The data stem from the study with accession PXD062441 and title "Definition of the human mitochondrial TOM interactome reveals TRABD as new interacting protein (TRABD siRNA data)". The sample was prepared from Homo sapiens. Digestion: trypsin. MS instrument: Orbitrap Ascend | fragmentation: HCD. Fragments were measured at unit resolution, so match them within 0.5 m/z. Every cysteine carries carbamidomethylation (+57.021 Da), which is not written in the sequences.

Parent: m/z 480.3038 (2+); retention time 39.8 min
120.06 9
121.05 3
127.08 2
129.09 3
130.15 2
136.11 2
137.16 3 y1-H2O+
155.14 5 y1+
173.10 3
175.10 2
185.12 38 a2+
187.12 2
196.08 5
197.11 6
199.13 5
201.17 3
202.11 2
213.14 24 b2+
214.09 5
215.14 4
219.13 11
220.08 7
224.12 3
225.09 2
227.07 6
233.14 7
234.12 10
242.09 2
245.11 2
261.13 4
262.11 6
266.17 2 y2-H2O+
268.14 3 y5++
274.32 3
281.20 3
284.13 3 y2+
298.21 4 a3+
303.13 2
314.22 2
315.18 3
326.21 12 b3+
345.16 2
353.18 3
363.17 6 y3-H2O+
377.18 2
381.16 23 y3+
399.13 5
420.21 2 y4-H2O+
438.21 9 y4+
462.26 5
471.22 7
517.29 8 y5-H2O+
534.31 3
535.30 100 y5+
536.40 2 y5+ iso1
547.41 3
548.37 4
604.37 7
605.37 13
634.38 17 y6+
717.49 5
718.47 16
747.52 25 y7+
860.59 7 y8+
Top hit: VLLVPGPEK[+8.0142] [very strong, 99%]
Modifications: a heavy SILAC label on K9; Calculated monoisotopic mass: 958.5943 Da; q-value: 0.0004; Protein's organism: Homo sapiens; Order taken from the database: none